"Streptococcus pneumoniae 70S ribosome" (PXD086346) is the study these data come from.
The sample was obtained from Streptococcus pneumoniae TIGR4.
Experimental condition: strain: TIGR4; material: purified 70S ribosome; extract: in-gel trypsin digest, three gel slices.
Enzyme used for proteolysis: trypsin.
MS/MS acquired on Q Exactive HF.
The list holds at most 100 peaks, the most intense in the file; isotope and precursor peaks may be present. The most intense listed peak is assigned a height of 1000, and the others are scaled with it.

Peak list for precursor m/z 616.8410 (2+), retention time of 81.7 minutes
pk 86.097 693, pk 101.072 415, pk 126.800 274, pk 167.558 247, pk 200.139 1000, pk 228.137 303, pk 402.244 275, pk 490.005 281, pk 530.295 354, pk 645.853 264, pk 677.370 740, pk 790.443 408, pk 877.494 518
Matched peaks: y4 (402.244); y5 (530.295); y6 (677.370); y7 (790.443); y8 (877.494); b2 (228.137); a2 (200.139); imm. L/I (86.097); imm. Q (101.072)
What it could be:
1) NLQSLFQGLGR (very strong, 99%)
Modified residues: none
Theoretical neutral mass: 1231.6673 Da
Backbone bonds with an ion: 6 of 10
Protein: Rqc2 homolog RqcH (rqcH, Q8DQ36)
Residues: 194-204
Taxon: Streptococcus pneumoniae
Order not fixed by the main ion series: N1-L2, G8-R11